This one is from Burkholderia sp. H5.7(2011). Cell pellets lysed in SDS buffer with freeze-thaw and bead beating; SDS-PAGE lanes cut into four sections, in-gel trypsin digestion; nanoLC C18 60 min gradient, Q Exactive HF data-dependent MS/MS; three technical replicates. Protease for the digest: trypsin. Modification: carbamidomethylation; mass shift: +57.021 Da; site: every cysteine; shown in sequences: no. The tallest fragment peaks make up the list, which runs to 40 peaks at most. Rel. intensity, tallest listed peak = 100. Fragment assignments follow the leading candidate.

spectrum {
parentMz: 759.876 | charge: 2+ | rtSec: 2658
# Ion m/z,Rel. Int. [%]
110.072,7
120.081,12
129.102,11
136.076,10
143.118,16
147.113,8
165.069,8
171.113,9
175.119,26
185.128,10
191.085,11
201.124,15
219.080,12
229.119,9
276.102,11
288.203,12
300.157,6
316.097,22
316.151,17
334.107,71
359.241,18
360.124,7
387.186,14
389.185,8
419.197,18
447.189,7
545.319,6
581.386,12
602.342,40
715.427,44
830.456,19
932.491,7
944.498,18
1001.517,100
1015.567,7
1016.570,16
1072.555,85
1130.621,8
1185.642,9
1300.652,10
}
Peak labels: 175.119 y1 +R | 288.203 y2 +I | 359.241 y3 +A | 545.319 y4 +W | 602.342 y5 +G | 715.427 y6 +I | 830.456 y7 +D | 944.498 y8 +N | 1001.517 y9 +G | 1072.555 y10 +A | 1185.642 y11 +L | 219.080 b2 +MS | 334.107 b3 +D | 447.189 b4 +L | 316.097 b3-H2O | 191.085 a2 | 419.197 a4 | 143.118 int. IG-CO | 171.113 int. IG | 185.128 int. LA | 201.124 int. DL-CO | 229.119 int. DL | 300.157 int. DLA | 316.151 int. SDL | 387.186 int. SDLA
First choice: MSDLAGNDIGWAIR
Est. probability: 99%
Chemical formula: C65H103N19O21S; Backbone bonds with an ion: 12 of 13; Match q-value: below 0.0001